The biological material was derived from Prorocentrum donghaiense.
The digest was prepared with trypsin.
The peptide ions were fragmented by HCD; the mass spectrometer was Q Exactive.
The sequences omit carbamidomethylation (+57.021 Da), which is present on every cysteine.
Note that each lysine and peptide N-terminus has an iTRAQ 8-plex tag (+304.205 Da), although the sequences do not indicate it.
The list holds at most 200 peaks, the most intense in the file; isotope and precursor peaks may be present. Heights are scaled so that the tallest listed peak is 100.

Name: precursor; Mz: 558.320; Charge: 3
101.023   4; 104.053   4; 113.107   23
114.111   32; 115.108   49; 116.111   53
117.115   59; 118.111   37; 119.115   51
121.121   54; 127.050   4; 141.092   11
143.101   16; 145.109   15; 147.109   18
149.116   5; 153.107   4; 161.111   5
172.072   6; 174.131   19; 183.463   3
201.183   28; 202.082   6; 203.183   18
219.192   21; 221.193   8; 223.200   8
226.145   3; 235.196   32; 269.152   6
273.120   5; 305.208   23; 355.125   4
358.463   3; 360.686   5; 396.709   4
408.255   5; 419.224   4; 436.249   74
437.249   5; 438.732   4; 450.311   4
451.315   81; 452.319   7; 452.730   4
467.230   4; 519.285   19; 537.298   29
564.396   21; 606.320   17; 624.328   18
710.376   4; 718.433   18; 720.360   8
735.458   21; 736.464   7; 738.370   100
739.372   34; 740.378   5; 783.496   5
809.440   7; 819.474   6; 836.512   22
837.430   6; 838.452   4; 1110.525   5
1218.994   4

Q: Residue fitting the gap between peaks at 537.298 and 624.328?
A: It works out to 87.030, which fits serine (S) (residue mass 87.032).

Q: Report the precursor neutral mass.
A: The value is 1671.938 Da, the product of (m/z − 1.00728) and 3.

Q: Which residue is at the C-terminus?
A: Lysine (K).

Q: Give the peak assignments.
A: 451.315 [y1]; 564.396 [y2]; 735.458 [y4]; 836.512 [y5]; 436.249 [b1]; 537.298 [b2]; 624.328 [b3]; 738.370 [b4]; 837.430 [b5]; 718.433 [y4-17]; 819.474 [y5-17]; 519.285 [b2-18]; 606.320 [b3-18]; 720.360 [b4-18]; 408.255 [a1]; 710.376 [a4]; 809.440 [a5]; 172.072 [internal GN]; 202.082 [internal SN]; 104.053 [imm(M)]; 305.208 [whole tag]; 113.107 [tag reporter]; 114.111 [tag reporter]; 115.108 [tag reporter]; 116.111 [tag reporter]; 117.115 [tag reporter]; 118.111 [tag reporter]; 119.115 [tag reporter]; 121.121 [tag reporter]; 437.249 [b1 M+1]; 452.319 [y1 M+1]; 736.464 [y4 M+1]; 739.372 [b4 M+1]; 740.378 [b4 M+2]

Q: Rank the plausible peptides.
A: MTSNVTGNLK
Reliability: 99%
Alternatives: none found